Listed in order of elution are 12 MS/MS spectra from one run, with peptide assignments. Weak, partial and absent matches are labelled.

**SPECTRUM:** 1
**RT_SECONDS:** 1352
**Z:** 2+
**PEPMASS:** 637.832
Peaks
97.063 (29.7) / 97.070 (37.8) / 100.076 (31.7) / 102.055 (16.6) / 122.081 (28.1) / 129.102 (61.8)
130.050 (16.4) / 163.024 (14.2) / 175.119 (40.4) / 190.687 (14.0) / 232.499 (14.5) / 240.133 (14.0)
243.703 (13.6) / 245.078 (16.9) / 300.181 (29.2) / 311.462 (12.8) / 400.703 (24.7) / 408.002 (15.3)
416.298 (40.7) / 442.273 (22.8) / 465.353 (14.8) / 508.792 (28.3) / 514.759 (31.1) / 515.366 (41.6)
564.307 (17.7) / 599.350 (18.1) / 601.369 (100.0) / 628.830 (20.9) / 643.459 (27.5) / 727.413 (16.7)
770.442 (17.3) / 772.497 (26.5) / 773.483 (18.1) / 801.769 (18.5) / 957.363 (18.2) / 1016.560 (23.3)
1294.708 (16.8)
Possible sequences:
1. (ac)-SEDEEKVKLR [90%]
Monoisotopic mass: 1273.6514 Da
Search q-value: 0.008
Residues the ladder does not order: D3-E4, K8-L9
Fragment ions:
  102.055 a1+
  130.050 b1+
  175.119 y1+
  416.298 y3+
  442.273 y7-H2O++
  508.792 y8++
  515.366 y4+
  564.307 y9-H2O++
  628.830 precursor-H2O++
  643.459 y5+
  772.497 y6+
  1016.560 y8+

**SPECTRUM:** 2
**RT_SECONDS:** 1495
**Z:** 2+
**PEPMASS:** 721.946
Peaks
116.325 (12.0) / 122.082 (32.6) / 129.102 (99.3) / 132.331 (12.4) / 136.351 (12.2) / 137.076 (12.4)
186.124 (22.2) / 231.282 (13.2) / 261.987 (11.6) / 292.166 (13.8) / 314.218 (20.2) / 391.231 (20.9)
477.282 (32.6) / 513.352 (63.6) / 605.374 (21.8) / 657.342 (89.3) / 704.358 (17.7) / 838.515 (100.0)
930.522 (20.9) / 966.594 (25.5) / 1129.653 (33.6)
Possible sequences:
1. GKKYKPLDLRPK [90%]
Monoisotopic mass: 1441.8769 Da
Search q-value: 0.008
Residues the ladder does not order: G1-K2, P6-D8, L9-K12
Fragment ions:
  129.102 y1-H2O+
  186.124 b2+
  292.166 KY internal
  314.218 b3+
  477.282 b4+
  513.352 y4+
  605.374 b5+
  838.515 y7+
  966.594 y8+
  1129.653 y9+

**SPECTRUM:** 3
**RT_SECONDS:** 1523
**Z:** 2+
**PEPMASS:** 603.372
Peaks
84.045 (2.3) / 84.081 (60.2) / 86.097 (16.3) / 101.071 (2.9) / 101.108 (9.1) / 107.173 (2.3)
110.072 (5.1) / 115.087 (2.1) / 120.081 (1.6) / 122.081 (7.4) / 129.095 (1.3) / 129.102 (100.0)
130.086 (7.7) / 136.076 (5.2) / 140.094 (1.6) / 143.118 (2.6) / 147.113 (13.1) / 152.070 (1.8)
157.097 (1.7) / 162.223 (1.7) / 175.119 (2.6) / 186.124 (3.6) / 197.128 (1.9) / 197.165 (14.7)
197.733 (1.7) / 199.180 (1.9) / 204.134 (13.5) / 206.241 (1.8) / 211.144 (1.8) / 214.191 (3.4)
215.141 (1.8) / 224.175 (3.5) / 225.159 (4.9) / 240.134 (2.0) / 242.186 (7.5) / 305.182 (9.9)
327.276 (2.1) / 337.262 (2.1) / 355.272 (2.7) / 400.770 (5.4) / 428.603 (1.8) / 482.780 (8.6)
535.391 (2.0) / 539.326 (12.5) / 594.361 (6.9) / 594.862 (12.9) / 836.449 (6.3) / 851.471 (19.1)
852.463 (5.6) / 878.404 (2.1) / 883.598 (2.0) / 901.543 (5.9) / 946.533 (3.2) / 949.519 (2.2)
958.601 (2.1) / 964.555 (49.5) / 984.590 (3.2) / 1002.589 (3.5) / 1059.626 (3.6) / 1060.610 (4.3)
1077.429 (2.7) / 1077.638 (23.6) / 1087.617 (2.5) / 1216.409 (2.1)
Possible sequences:
1. KIIGRYGLTGK [90%]
Monoisotopic mass: 1204.7292 Da
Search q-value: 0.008
Residues the ladder does not order: G4-L8
Fragment ions:
  84.081 Imm-K-NH3
  86.097 Imm-L/I
  101.108 a1+
  129.102 y1-H2O+
  130.086 y1-NH3+
  136.076 Imm-Y
  147.113 y1+
  186.124 y2-H2O+
  204.134 y2+
  214.191 a2+
  224.175 b2-H2O+
  225.159 b2-NH3+
  242.186 b2+
  305.182 y3+
  327.276 a3+
  337.262 b3-H2O+
  355.272 b3+
  482.780 y9++
  539.326 y10++
  594.361 precursor-H2O++
  594.862 precursor-NH3++
  851.471 y8+
  946.533 y9-H2O+
  964.555 y9+
  984.590 b9-H2O+
  1059.626 b10+
  1060.610 y10-NH3+
  1077.638 y10+

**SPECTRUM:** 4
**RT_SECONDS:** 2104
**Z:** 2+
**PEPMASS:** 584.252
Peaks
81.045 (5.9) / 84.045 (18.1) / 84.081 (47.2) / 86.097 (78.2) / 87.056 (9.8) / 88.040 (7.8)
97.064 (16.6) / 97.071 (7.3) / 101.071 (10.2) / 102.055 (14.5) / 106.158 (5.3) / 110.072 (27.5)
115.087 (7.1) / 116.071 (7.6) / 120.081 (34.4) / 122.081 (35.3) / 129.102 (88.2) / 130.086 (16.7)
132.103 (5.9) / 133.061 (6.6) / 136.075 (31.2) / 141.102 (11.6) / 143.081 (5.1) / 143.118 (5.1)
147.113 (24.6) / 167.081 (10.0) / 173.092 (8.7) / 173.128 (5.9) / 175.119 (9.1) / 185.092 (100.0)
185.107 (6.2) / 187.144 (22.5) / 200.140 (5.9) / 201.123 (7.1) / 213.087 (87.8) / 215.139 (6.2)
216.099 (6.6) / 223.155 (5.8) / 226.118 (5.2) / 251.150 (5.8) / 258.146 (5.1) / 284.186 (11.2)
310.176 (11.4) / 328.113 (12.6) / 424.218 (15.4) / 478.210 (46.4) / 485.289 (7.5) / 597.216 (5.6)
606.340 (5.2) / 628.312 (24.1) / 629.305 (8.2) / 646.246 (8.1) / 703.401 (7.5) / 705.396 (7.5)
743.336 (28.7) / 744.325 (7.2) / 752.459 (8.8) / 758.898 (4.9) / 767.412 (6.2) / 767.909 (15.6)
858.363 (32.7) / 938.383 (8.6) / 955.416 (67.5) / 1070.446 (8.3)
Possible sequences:
1. PDPDDGFNYK [99%]
Monoisotopic mass: 1166.4880 Da
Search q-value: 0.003
Residues the ladder does not order: none
Fragment ions:
  84.081 Imm-K-NH3
  87.056 Imm-N
  88.040 Imm-D
  120.081 Imm-F
  129.102 y1-H2O+
  130.086 y1-NH3+
  136.075 Imm-Y
  147.113 y1+
  185.092 a2+
  213.087 b2+
  310.176 y2+
  328.113 DPD internal
  424.218 y3+
  478.210 y8++
  597.216 b6+
  628.312 y5+
  646.246 PDDGFN internal
  743.336 y6+
  858.363 y7+
  938.383 y8-NH3+
  955.416 y8+
  1070.446 y9+

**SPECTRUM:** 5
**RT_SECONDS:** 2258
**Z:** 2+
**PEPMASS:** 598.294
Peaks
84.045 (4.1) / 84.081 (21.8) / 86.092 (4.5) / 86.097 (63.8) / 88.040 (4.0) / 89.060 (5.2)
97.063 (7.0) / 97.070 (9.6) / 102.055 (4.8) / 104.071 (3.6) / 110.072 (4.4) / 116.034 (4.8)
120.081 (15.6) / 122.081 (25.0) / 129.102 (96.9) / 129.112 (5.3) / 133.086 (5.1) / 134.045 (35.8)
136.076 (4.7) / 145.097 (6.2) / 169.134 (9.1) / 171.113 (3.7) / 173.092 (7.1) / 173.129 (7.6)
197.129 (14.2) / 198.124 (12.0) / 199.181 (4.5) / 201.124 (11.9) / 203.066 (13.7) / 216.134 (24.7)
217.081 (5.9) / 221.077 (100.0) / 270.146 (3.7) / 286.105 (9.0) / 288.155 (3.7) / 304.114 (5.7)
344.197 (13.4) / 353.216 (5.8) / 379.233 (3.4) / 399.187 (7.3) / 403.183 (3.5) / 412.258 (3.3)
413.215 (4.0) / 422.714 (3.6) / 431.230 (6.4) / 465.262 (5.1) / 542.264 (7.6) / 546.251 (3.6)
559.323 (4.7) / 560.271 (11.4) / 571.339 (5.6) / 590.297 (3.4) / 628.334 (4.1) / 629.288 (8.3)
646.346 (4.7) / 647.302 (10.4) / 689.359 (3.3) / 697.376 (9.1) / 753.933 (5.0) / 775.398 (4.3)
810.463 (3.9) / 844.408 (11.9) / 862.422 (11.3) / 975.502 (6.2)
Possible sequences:
1. SKPVFSESLSD [95%]
Monoisotopic mass: 1194.5768 Da
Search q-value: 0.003
Residues the ladder does not order: S1-K2, P3-V4
Fragment ions:
  84.045 Imm-E-H2O
  84.081 Imm-K-NH3
  86.097 Imm-L/I
  88.040 Imm-D
  102.055 Imm-E
  116.034 y1-H2O+
  120.081 Imm-F
  134.045 y1+
  169.134 PV-CO internal
  173.129 SL-CO internal
  197.129 PV internal
  198.124 b2-H2O+
  201.124 SL internal
  203.066 y2-H2O+
  216.134 b2+
  217.081 SE internal
  221.077 y2+
  270.146 SLS-H2O internal
  286.105 SES-H2O internal
  288.155 SLS internal
  304.114 SES internal
  344.197 PVF internal
  403.183 y4-H2O+
  412.258 b4+
  422.714 b8-H2O++
  431.230 PVFS internal
  559.323 b5+
  560.271 PVFSE internal
  628.334 b6-H2O+
  646.346 b6+
  647.302 PVFSES internal
  775.398 b7+
  844.408 b8-H2O+
  862.422 b8+
  975.502 b9+

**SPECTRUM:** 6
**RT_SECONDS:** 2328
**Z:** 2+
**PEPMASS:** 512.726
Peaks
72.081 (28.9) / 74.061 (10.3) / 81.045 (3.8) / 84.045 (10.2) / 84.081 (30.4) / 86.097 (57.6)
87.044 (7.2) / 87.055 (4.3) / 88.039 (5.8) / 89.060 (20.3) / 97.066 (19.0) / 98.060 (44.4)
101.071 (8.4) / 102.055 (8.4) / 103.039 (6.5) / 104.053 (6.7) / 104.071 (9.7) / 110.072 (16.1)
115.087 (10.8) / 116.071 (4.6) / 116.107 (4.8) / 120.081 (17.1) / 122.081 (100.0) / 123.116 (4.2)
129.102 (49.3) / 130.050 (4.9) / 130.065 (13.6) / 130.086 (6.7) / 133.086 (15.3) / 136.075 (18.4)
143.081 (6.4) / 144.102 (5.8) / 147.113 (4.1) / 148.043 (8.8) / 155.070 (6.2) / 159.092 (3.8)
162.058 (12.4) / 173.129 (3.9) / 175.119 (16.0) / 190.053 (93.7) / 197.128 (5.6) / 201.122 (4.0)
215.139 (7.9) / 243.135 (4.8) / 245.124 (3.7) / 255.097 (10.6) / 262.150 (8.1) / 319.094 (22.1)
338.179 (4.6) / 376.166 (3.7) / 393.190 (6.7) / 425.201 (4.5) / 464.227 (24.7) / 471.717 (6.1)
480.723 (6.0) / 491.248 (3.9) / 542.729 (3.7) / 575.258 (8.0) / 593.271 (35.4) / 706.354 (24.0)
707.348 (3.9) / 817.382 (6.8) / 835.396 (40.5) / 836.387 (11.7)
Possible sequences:
1. (ac)-M(ox)ELEAMSR [99%]
Monoisotopic mass: 1023.4365 Da
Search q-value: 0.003
Residues the ladder does not order: none
Fragment ions:
  84.045 Imm-E-H2O
  86.097 Imm-L/I
  102.055 Imm-E
  104.053 Imm-M
  162.058 a1+
  175.119 y1+
  190.053 b1+
  245.124 y2-NH3+
  255.097 b2-CH4SO+
  262.150 y2+
  319.094 b2+
  376.166 y3-NH3+
  393.190 y3+
  464.227 y4+
  480.723 precursor-CH4SO++
  575.258 y5-H2O+
  593.271 y5+
  706.354 y6+
  817.382 y7-H2O+
  835.396 y7+

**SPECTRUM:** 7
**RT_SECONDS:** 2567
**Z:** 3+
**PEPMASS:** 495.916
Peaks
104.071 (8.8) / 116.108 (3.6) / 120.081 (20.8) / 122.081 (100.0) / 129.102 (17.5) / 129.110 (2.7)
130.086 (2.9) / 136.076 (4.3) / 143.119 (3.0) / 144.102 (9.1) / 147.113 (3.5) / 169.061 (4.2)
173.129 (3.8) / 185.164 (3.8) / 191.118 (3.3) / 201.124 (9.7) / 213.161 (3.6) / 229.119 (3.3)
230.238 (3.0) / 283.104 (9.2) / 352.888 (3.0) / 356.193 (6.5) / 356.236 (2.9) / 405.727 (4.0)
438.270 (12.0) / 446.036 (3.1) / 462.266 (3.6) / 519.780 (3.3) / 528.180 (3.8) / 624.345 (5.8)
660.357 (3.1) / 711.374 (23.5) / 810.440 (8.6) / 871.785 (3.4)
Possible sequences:
1. EGNFDIVSGTRYK [99%]
Monoisotopic mass: 1484.7260 Da
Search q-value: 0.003
Residues the ladder does not order: E1-F4, G9-Y12
Fragment ions:
  120.081 Imm-F
  129.102 y1-H2O+
  130.086 y1-NH3+
  136.076 Imm-Y
  147.113 y1+
  169.061 b2-H2O+
  283.104 b3-H2O+
  356.193 y6++
  405.727 y7++
  462.266 y8++
  519.780 y9++
  624.345 y5+
  711.374 y6+
  810.440 y7+

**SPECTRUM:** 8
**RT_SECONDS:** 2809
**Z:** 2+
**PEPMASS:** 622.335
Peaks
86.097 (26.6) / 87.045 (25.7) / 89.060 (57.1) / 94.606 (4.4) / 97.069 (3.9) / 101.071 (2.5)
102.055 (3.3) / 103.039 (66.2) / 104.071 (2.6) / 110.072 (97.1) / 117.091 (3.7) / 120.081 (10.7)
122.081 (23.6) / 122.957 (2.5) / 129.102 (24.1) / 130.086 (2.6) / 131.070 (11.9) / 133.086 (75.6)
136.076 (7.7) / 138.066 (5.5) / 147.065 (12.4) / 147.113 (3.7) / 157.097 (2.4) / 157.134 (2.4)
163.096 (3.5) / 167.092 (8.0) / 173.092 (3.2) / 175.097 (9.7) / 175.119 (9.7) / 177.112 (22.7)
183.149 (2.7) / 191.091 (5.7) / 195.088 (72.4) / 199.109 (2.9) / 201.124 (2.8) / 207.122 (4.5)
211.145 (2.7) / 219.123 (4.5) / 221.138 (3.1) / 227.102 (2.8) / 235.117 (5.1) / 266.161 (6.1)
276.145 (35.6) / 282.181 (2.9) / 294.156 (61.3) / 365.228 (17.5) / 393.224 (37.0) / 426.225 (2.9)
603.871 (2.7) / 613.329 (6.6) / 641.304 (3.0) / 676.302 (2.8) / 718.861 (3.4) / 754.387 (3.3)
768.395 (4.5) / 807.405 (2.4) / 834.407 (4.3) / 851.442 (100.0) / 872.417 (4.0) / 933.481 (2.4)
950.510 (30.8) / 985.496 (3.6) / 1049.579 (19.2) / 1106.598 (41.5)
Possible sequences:
1. HGVVPLATYMR [98%]
Monoisotopic mass: 1242.6543 Da
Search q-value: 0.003
Residues the ladder does not order: A7-M10
Fragment ions:
  86.097 Imm-L/I
  110.072 Imm-H
  129.102 GV-CO internal
  136.076 Imm-Y
  157.097 GV internal
  167.092 a2+
  173.092 AT internal
  175.119 y1+
  183.149 PL-CO internal
  195.088 b2+
  211.145 PL internal
  266.161 a3+
  276.145 b3-H2O+
  282.181 PLA internal
  294.156 b3+
  365.228 a4+
  393.224 b4+
  426.225 y7++
  613.329 precursor-H2O++
  641.304 y5+
  754.387 y6+
  851.442 y7+
  933.481 y8-NH3+
  950.510 y8+
  1049.579 y9+
  1106.598 y10+

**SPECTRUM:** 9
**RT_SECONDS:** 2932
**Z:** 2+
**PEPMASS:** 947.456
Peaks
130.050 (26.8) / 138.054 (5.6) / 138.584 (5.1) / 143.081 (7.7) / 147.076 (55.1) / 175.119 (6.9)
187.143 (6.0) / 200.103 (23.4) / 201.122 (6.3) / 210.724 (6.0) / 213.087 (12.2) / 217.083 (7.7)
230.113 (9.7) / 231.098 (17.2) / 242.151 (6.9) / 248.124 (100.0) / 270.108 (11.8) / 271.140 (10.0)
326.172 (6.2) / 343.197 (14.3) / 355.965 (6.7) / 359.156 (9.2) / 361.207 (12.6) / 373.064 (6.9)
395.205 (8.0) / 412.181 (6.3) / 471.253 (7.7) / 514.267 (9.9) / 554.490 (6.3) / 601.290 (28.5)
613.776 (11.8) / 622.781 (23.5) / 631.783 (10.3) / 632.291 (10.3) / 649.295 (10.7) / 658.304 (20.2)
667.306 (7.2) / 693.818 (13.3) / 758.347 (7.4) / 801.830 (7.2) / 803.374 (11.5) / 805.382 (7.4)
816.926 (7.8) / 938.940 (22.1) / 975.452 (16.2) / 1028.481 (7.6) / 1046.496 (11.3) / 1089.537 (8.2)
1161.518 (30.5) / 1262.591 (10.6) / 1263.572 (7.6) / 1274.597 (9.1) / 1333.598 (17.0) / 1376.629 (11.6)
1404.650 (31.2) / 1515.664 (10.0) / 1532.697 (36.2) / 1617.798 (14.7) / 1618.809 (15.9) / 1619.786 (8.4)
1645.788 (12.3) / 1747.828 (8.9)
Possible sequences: none found

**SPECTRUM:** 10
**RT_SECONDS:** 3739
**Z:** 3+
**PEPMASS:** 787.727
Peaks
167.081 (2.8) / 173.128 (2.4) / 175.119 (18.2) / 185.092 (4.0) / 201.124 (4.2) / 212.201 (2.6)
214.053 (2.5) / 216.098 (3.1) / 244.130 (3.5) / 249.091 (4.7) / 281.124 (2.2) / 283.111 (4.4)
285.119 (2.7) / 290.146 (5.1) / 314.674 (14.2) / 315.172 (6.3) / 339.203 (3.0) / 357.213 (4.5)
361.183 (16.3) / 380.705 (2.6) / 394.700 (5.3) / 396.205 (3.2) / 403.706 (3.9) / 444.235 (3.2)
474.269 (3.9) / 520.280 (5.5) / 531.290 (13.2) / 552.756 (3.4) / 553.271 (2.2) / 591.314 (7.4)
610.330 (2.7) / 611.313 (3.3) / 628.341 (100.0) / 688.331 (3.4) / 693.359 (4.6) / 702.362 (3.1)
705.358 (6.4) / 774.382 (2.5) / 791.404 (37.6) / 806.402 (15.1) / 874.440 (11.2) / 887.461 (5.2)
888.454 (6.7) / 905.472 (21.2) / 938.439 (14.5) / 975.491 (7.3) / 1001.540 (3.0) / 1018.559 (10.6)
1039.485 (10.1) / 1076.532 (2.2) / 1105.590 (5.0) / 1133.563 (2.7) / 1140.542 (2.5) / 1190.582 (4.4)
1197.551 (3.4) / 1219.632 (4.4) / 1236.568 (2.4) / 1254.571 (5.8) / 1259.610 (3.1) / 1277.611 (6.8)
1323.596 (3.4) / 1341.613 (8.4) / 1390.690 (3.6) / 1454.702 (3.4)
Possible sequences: none found

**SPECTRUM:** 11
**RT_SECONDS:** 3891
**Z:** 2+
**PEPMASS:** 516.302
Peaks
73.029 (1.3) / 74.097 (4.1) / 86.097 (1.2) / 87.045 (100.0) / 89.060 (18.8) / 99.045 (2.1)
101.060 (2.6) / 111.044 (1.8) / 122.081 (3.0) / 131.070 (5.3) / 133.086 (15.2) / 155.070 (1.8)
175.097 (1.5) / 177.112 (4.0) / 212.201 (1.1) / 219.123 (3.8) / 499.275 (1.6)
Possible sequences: no peptide assigned

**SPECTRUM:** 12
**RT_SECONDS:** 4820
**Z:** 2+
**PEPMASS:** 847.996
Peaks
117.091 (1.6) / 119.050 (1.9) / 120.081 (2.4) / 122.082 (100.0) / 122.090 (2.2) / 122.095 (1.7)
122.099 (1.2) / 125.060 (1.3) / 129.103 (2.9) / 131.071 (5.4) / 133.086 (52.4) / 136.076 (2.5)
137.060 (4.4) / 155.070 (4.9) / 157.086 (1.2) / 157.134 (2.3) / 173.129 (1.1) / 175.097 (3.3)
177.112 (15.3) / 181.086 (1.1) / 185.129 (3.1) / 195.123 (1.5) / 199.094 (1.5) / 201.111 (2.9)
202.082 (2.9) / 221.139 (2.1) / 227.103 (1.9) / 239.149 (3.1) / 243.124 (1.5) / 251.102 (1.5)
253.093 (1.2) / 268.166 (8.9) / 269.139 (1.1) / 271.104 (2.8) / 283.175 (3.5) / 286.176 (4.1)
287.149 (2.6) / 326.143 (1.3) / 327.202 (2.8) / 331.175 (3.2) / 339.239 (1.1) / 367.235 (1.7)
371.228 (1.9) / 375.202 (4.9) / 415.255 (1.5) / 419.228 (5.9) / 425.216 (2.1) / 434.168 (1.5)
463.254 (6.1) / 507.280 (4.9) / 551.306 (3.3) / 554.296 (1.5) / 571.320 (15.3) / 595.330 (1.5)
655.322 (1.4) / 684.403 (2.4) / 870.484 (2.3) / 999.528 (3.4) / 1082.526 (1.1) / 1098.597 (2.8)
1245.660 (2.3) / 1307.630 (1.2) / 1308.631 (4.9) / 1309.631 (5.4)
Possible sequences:
1. KQKQAAGVISLPVGGNK [50%]
2. something unlisted [50%]
Fragment ions:
  129.103 y1-H2O+
  239.149 b2-H2O+
  375.202 y4+
  554.296 y6-NH3+
  571.320 y6+
  684.403 y7+
Likely co-fragmented peptide: NSSYFVEWIPNNVK, charge 2, m/z 848.92; its peaks: b2+ 202.082, y7+ 870.484, y8+ 999.528, y9+ 1098.597, y10+ 1245.660

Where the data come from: The origin of the sample is Homo sapiens. HLA class II DQB1*06:03:DQA1*01:03 proteins were purified from two EBV-transformed B cell lines and their bound peptides were identified by LC-MS/MS. The question is which HLA class I derived peptides are presented, in a line strongly reactive to a patient serum versus a weakly reactive one. Recorded for this sample: material: EBV-transformed B cell line, HLA-DQ peptidome. No enzymatic digestion preceded the measurement of these peptides. For these measurements the instrument was Q Exactive and fragmentation was done by HCD.